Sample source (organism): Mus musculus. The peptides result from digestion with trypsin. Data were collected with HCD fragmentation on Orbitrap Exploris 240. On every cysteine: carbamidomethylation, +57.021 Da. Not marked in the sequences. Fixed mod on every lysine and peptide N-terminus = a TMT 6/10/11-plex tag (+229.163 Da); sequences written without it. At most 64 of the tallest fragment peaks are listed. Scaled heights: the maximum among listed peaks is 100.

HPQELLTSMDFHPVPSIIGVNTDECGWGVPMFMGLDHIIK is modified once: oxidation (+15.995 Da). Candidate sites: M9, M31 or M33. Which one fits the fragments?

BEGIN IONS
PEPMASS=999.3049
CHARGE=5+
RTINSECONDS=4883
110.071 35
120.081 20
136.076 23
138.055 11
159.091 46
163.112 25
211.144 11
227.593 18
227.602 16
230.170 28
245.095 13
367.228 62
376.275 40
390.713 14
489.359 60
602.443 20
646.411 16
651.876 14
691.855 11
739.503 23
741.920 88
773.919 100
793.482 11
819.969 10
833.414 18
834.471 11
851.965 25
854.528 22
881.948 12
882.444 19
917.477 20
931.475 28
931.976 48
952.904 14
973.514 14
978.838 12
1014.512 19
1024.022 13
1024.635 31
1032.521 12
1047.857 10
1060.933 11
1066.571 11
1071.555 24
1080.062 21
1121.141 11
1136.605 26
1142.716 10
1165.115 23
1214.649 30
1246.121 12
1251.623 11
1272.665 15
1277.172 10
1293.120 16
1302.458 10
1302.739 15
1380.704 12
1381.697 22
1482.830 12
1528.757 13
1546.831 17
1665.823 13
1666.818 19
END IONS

It is M31, and not M33, that fits y9^2+ at 651.876 and y9 at 1302.739. Ion(s) y11^2+ at 773.919, b14^2+ at 931.475 and b20^2+ at 1214.649: match for M31, no match for M9. M31 bears the modification, and the peptide is HPQELLTSMDFHPVPSIIGVNTDECGWGVPM[Oxidation]FMGLDHIIK.

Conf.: highly likely, 85%
Close rivals: HPQELLTSMDFHPVPSIIGVNTDECGWGVPMFM[Oxidation]GLDHIIK [less likely, 15%]
Peak assignments, taking the likeliest candidate:
376.275 → y1
489.359 → y2
602.443 → y3
739.503 → y4
854.528 → y5
1024.635 → y7
1302.739 → y9
651.876 → y9^2+
1546.831 → y11
773.919 → y11^2+
851.965 → y13^2+
973.514 → y15^2+
367.228 → b1
834.471 → b5
1381.697 → b10
1528.757 → b11
1665.823 → b12
833.414 → b12^2+
881.948 → b13^2+
931.475 → b14^2+
1080.062 → b17^2+
1136.605 → b18^2+
1165.115 → b19^2+
1214.649 → b20^2+
1482.830 → y11-CH4SO
741.920 → y11-CH4SO^2+
819.969 → y13-CH4SO^2+
1014.512 → b16-H2O^2+
1071.555 → b17-NH3^2+
245.095 → int(PM[Oxidation])
110.071 → H immonium
120.081 → F immonium
159.091 → W immonium
230.170 → whole tag
882.444 → b13^2+ isotope
931.976 → b14^2+ isotope
1666.818 → b12 isotope